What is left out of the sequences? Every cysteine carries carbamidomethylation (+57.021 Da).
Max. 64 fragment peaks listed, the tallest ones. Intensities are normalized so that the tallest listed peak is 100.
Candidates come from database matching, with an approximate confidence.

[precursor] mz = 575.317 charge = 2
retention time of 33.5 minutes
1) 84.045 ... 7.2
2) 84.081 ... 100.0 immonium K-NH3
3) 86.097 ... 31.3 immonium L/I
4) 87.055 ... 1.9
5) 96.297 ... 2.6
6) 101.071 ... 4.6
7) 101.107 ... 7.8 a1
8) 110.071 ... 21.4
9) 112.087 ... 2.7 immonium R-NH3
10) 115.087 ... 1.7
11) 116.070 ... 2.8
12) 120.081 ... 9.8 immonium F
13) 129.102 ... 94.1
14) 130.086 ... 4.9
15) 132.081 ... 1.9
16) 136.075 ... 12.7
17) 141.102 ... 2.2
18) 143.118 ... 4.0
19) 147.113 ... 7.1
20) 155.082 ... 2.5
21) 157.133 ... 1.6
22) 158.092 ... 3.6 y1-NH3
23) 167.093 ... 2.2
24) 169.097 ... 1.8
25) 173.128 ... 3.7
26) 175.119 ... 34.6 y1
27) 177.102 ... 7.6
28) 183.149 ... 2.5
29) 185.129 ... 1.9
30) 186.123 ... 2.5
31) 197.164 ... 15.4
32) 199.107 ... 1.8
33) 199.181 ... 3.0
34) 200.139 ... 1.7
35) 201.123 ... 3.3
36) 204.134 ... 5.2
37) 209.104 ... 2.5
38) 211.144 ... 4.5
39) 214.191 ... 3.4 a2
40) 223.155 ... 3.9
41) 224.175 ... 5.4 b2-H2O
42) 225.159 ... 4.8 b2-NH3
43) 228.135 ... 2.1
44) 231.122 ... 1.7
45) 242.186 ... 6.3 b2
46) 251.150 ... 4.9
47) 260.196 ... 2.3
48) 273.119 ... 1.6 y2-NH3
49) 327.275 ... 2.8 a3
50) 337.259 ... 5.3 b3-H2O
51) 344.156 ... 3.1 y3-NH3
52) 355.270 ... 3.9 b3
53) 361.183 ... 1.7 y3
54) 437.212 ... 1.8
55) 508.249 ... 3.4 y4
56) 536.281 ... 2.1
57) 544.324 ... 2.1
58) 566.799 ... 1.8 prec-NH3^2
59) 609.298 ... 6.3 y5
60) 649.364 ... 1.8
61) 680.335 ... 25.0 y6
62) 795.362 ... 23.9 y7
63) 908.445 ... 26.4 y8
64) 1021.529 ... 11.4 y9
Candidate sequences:
#1 KLIDATFADR [99%]
Molecular formula: C51H84N14O16
Calculated monoisotopic mass: 1148.6190 Da
Explained intensity: 56%
Bonds covered: 8 of 9
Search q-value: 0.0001
Protein's organism: Escherichia coli
Stretches of unproven order: A8-D9

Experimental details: Organism of origin: Escherichia coli. Proteolysis was carried out with trypsin. The instrument in this experiment was Q Exactive; ions were fragmented by HCD.